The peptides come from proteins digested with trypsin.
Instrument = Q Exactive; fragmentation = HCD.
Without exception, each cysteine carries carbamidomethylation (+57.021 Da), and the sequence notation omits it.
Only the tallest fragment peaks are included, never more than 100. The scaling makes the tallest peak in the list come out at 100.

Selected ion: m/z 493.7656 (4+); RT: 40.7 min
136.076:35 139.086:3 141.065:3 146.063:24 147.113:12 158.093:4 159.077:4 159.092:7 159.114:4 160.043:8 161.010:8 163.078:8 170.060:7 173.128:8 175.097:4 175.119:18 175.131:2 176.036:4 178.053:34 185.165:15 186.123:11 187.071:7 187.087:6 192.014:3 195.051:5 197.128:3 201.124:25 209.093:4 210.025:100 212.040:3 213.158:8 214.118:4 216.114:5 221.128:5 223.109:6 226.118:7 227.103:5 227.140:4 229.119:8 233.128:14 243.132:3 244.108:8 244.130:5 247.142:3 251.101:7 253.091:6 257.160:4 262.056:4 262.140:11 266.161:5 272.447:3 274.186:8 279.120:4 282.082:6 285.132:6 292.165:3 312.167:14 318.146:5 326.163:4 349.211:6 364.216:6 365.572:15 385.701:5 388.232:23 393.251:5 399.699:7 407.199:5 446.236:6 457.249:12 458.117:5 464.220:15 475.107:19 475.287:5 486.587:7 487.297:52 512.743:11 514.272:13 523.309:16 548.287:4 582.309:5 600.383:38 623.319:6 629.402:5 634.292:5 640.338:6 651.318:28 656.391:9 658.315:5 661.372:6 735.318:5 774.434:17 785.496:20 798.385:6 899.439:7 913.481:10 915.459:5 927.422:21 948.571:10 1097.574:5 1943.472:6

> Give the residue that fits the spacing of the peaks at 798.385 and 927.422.
Gap: 129.037 | Match: glutamate (E) | Residue mass: 129.043

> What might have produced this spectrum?
1. DLERHFEPYGKIVNVR [secure]

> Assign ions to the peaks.
imm Y 136.08
y1-NH3 158.09
y1 175.12
a2 201.12
b2 229.12
y2-NH3 257.16
y2 274.19
int PYG 318.15
b5(2+) 326.16
y9(3+) 349.21
y3 388.23
y7(2+) 393.25
b6(2+) 399.70
int PYGK 446.24
b7(2+) 464.22
y4 487.30
b8(2+) 512.74
b4 514.27
y9(2+) 523.31
y5 600.38
b5-NH3 634.29
b5 651.32
y11(2+) 661.37
y7 785.50
b6 798.39
a7 899.44
b7 927.42
y8 948.57